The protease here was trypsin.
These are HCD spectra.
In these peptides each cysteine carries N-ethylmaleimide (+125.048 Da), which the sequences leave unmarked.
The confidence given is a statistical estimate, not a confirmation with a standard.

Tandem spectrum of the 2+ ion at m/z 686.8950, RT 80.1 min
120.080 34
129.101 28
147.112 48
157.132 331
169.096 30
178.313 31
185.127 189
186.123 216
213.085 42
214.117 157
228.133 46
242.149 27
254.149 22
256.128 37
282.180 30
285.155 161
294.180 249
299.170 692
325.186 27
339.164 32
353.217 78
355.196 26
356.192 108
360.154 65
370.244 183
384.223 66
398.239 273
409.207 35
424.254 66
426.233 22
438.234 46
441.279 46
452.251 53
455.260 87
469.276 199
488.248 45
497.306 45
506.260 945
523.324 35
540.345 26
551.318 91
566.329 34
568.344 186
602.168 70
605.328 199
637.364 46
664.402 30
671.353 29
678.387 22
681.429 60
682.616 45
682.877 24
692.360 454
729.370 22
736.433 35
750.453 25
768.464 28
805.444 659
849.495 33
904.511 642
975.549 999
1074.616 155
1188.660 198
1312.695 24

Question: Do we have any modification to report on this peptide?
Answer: No, nothing to report.

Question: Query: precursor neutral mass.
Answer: Applying (m/z − 1.00728) × 2 yields 1371.775 Da.

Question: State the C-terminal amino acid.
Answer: Lysine (K).

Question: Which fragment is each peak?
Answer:
m/z 120.080: imm F
m/z 129.101: y1-H2O
m/z 147.112: y1
m/z 157.132: a2
m/z 185.127: b2
m/z 186.123: int. NV-CO
m/z 213.085: int. PD
m/z 214.117: int. NV
m/z 228.133: int. IN
m/z 285.155: int. NVA
m/z 294.180: y2
m/z 299.170: b3
m/z 360.154: int. PDF
m/z 370.244: a4
m/z 384.223: int. NVAV
m/z 398.239: b4
m/z 409.207: y3
m/z 441.279: a5
m/z 452.251: b5-NH3
m/z 469.276: b5
m/z 488.248: y4-H2O
m/z 506.260: y4
m/z 540.345: a6
m/z 551.318: b6-NH3
m/z 568.344: b6
m/z 605.328: y5
m/z 664.402: b7-NH3
m/z 678.387: prec-NH3^2
m/z 681.429: b7
m/z 692.360: y6
m/z 750.453: b8-H2O
m/z 768.464: b8
m/z 805.444: y7
m/z 904.511: y8
m/z 975.549: y9
m/z 1074.616: y10
m/z 1188.660: y11

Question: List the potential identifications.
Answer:
1. AINVAVLSVPDFK, confident, 99%

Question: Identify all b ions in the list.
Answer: b2, b3, b4, b5, b6, b7 and b8.

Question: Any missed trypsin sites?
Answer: Zero.

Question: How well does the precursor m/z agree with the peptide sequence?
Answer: m/z (calc) = 686.8954; error = -0.5 ppm.

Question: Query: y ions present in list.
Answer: y1, y2, y3, y4, y5, y6, y7, y8, y9, y10 and y11.